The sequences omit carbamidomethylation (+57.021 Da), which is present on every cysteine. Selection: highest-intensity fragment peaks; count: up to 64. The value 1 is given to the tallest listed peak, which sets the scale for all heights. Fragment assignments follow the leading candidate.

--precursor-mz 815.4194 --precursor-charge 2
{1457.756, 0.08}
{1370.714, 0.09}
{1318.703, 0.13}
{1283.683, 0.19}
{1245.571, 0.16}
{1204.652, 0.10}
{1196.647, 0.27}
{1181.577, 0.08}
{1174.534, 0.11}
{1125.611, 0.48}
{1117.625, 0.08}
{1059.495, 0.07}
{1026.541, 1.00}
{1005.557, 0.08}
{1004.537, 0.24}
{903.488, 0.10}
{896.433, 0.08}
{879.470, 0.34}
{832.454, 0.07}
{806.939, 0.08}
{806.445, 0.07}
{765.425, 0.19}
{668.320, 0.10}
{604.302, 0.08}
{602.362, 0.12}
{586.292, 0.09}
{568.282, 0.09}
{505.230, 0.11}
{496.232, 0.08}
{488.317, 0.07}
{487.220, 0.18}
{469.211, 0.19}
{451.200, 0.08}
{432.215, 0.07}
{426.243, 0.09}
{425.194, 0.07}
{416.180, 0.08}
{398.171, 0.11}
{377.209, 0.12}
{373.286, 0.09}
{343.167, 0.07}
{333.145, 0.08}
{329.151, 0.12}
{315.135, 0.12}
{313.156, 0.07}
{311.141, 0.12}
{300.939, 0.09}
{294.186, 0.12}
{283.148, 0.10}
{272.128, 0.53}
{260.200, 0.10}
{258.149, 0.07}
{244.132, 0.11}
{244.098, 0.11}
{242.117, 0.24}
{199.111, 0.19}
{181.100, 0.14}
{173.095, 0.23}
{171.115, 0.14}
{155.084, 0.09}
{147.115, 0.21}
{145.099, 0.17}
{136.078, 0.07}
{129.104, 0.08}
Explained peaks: [(147.12, "y1 +K"), (260.20, "y2 +L"), (373.29, "y3 +I"), (488.32, "y4 +D"), (602.36, "y5 +N"), (765.43, "y6 +Y"), (879.47, "y7 +N"), (1026.54, "y8 +F"), (1125.61, "y9 +V"), (1196.65, "y10 +A"), (1283.68, "y11 +S"), (1370.71, "y12 +S"), (1457.76, "y13 +S"), (173.10, "b2 +AT"), (505.23, "b6"), (604.30, "b7 +V"), (129.10, "y1-H2O"), (155.08, "b2-H2O"), (242.12, "b3-H2O"), (329.15, "b4-H2O"), (416.18, "b5-H2O"), (487.22, "b6-H2O"), (586.29, "b7-H2O"), (145.10, "a2"), (171.12, "internal AV"), (258.15, "internal SAV"), (333.15, "internal SSSA"), (343.17, "internal NDI"), (136.08, "Y immonium")]
Hits:
1. ATSSSAVFNYNDILK: confident, 99%
Mods: none
Formula: C72H112N18O25
Precursor mass error: +12.0 ppm
Explained intensity: 55%
Bonds covered: 13 of 14
Organism: Brochothrix thermosphacta
Precursor neutral mass: 1628.824 Da
Order not fixed by the main ion series: A1-T2
Apparently also in the isolation window: DGVIADYDITAAMM[Oxidation]K, 2+, precursor 815.39. Ions: b3 272.13, y3 425.19, y4 496.23, y6 668.32, y8 896.43, y9 1059.50, y10 1174.53, y11 1245.57

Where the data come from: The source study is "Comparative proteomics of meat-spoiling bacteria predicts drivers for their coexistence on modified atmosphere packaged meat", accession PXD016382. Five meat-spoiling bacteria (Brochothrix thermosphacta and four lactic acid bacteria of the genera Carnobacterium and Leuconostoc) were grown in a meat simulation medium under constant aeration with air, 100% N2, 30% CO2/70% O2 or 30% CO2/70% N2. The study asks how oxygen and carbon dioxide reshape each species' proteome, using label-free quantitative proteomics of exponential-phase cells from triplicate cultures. For digestion, trypsin was used. Acquisition details: instrument Q Exactive HF-X, fragmentation HCD.